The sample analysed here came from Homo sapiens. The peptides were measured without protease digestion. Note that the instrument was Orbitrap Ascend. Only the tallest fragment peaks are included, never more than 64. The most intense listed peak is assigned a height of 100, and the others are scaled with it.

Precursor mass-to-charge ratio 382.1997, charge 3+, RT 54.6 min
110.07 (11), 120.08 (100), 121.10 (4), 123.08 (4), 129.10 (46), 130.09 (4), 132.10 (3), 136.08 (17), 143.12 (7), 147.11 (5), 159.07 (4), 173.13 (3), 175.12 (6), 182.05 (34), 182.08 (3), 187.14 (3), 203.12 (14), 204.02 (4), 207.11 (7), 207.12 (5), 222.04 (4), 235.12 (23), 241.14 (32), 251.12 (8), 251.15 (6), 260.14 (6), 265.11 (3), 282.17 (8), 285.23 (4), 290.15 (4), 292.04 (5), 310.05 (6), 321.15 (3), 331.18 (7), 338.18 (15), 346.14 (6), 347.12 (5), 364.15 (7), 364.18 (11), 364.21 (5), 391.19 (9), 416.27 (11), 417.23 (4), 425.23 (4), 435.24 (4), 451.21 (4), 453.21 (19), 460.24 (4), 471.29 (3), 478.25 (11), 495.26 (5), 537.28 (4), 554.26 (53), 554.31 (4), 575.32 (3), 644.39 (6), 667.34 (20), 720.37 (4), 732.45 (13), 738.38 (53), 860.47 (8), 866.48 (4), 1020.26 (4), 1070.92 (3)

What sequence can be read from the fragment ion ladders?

Precursor: m/z 382.1997; charge: 3+; neutral mass: 1143.577 Da.

y-ion series, C-terminus onward, starting at 19.018 (water plus a proton):
y1 182.08: +163.06 = Y
y2 338.18: +156.10 = R
y3 453.21: +115.03 = D
y4 554.26: +101.05 = T
y5 667.34: +113.08 = L/I
y6 738.38: +71.04 = A
y7 866.48: +128.10 = K
What is left from the last y ion to MH+: 278.10 = a gap that fits D + Y, or F + M (order open)

Combined: [gap 278.10]KALTDRY. These steps give only the mass of each gap. L is written for L/I.

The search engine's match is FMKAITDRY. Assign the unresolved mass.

- FM: calculated 278.109, observed 278.10
Calculated mass 1143.575 Da; observed 1143.577 Da.

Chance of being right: 99%
Peak annotations: y1 182.08, y2 338.18, y3 453.21, y4 554.26, y5 667.34, y6 738.38, y7 866.48, b4 478.25, y2-17 321.15, y6-18 720.37, y7-17^2 425.23, b4-18 460.24, a2 251.12, MK internal 260.14, MKA internal 331.18, F immonium 120.08, Y immonium 136.08